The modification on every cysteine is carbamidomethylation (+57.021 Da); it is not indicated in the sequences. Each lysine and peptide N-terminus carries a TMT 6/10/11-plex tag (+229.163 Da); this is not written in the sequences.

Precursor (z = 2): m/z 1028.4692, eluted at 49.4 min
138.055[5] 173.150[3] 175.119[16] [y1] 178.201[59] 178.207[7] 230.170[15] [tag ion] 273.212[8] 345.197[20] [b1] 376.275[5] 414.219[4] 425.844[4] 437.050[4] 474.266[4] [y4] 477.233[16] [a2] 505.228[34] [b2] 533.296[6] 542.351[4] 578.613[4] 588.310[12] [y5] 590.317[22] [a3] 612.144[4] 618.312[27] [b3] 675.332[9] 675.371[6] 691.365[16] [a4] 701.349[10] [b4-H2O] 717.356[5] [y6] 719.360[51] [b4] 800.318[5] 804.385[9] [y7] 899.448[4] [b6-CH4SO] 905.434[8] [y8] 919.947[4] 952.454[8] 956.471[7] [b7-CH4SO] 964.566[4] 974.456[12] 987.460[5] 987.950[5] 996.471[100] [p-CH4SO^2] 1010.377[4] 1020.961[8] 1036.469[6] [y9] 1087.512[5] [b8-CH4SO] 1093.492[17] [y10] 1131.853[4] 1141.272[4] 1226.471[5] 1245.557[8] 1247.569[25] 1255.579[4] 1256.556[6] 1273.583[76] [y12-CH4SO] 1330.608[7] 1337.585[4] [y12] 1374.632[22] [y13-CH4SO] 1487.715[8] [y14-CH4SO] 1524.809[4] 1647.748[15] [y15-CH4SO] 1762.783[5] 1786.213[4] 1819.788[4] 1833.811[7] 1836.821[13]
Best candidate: DCLTPM[+15.9949]GMTSENVAER
Est. probability: 99%
Runners-up: nothing close
PTMs: oxidation on M6 | Monoisotopic mass: 2054.9274 Da | Precursor mass error: -1.7 ppm | Explained intensity: 65% | Backbone bonds with an ion: 12 of 15 | Organism: Mus musculus | Measured neutral mass: 2054.924 Da

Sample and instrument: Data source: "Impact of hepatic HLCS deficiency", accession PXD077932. Sample origin: Mus musculus. Sample conditions: run type: fraction series; material: liver; genotype: Hlcs floxed; time: 24 h fasted; tmt mix: eGFP-injected control and iCre-injected Hlcs liver knockout; fraction: 24. The digest was prepared with trypsin. Instrument: Orbitrap Fusion Lumos; fragmentation: HCD.